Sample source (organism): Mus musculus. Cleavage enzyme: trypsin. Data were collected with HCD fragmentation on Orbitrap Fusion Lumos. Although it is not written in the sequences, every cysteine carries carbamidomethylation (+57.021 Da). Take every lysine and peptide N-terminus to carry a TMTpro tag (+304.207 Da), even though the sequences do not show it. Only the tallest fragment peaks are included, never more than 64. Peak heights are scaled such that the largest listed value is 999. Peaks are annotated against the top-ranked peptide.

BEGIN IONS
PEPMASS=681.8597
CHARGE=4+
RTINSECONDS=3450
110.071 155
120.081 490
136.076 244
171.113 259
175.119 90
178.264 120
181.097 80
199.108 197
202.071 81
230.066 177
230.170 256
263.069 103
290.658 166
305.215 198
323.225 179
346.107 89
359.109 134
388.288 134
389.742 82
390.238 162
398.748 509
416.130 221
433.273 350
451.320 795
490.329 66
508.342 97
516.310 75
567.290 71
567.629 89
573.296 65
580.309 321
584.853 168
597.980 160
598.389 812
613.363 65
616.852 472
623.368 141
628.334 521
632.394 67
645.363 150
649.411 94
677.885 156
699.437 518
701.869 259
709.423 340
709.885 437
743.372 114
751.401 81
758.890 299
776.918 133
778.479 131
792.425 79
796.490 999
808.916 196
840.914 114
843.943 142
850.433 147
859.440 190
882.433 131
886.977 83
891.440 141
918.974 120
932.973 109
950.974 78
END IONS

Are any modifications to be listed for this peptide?
Yes. The peptide carries the following: oxidation on M2 and oxidation on M8.

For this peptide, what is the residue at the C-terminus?
Lysine, K.

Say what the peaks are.
451.320 y1, 598.389 y2, 699.437 y3, 796.490 y4, 398.748 y4^2+, 433.273 b1, 580.309 b2, 743.372 b3, 616.852 b5^2+, 645.363 b6^2+, 709.885 b7^2+, 840.914 b9^2+, 891.440 b10^2+, 778.479 y4-H2O, 389.742 y4-H2O^2+, 390.238 y4-NH3^2+, 516.310 b2-CH4SO, 882.433 b10-H2O^2+, 171.113 int(PT-CO), 181.097 int(PT-H2O), 199.108 int(PT), 263.069 int(M(ox)D), 490.329 int(GK), 120.081 imm(F), 136.076 imm(Y), 305.215 tag ion

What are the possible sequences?
QM(ox)YGKGEM(ox)DTFPTFK - 0.99

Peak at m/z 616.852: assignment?
m/z 616.852 corresponds to b5^2+, i.e. the first 5 residues (QMYGK), charge 2+.

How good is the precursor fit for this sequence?
Computed m/z 681.8603, giving -0.9 ppm error.

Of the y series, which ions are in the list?
y1, y2, y3 and y4.

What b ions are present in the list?
b1, b2, b3, b5, b6, b7, b9 and b10.